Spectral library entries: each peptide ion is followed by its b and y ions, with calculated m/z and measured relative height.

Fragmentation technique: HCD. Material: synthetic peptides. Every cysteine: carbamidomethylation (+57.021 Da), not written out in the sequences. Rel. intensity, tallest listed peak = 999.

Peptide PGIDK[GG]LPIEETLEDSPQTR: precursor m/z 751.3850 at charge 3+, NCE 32
{155.081, 80} b(2)
{175.119, 80} y(1)
{251.143, 30} y(4)++
{268.166, 60} b(3)
{276.167, 40} y(2)
{369.711, 30} b(6)++
{383.193, 150} b(4)
{418.237, 120} b(7)++
{474.779, 50} b(8)++
{501.278, 340} y(4)
{539.301, 60} b(9)++
{588.310, 789} y(5)
{603.822, 20} b(10)++
{625.330, 190} b(5)
{654.346, 60} b(11)++
{703.337, 639} y(6)
{738.414, 599} b(6)
{832.380, 999} y(7)
{835.467, 50} b(7)
{945.464, 480} y(8)
{948.551, 210} b(8)
{1046.511, 330} y(9)
{1077.594, 110} b(9)
{1175.554, 160} y(10)
{1206.636, 70} b(10)
{1304.596, 140} y(11)
{1307.684, 50} b(11)
{1417.681, 30} y(12)
{1514.733, 40} y(13)

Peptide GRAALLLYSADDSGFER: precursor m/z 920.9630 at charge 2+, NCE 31
{175.119, 390} y(1)
{214.130, 80} b(2)
{285.167, 30} b(3)
{356.204, 40} b(4)
{469.288, 60} b(5)
{508.251, 50} y(4)
{582.372, 80} b(6)
{595.283, 999} y(5)
{695.456, 120} b(7)
{710.310, 430} y(6)
{825.337, 40} y(7)
{858.520, 90} b(8)
{896.374, 60} y(8)
{945.552, 50} b(9)
{983.406, 210} y(9)
{1131.616, 440} b(11)
{1146.470, 280} y(10)
{1246.643, 689} b(12)
{1259.554, 240} y(11)
{1333.675, 50} b(13)
{1372.638, 160} y(12)
{1390.696, 80} b(14)
{1485.722, 60} y(13)
{1537.765, 50} b(15)
{1556.759, 90} y(14)
{1627.796, 140} y(15)
{1666.807, 130} b(16)

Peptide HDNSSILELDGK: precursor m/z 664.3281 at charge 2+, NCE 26
{204.134, 999} y(2)
{253.093, 999} b(2)
{319.161, 428} y(3)
{432.245, 428} y(4)
{561.288, 285} y(5)
{654.284, 285} b(6)
{674.372, 285} y(6)
{767.368, 285} b(7)
{896.411, 428} b(8)
{961.520, 143} y(9)
{1009.495, 143} b(9)
{1075.563, 571} y(10)
{1124.522, 428} b(10)
{1190.590, 571} y(11)

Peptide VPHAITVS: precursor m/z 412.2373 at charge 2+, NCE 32
{106.050, 989} y(1)
{197.128, 100} b(2)
{205.118, 140} y(2)
{310.182, 30} b(6)++
{334.187, 260} b(3)
{405.224, 999} b(4)
{518.309, 300} b(5)
{619.356, 500} b(6)
{718.425, 40} b(7)

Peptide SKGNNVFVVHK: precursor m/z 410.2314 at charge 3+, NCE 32
{147.113, 150} y(1)
{216.134, 150} b(2)
{241.658, 20} y(4)++
{251.124, 80} b(5)++
{273.156, 10} b(3)
{284.172, 999} y(2)
{300.659, 30} b(6)++
{315.192, 60} y(5)++
{383.240, 470} y(3)
{387.199, 140} b(4)
{482.309, 490} y(4)
{501.242, 829} b(5)
{600.310, 160} b(6)
{629.377, 719} y(5)
{728.445, 20} y(6)
{747.378, 20} b(7)

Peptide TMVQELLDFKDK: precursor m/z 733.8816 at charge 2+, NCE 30
{147.113, 110} y(1)
{233.095, 999} b(2)
{262.140, 170} y(2)
{332.164, 230} b(3)
{390.235, 120} y(3)
{460.222, 60} b(4)
{537.303, 310} y(4)
{568.303, 90} y(9)++
{589.265, 140} b(5)
{617.838, 509} y(10)++
{652.330, 340} y(5)
{683.358, 100} y(11)++
{702.349, 110} b(6)
{765.414, 320} y(6)
{878.498, 380} y(7)
{1007.541, 669} y(8)
{1135.599, 589} y(9)
{1234.668, 480} y(10)
{1320.650, 50} b(11)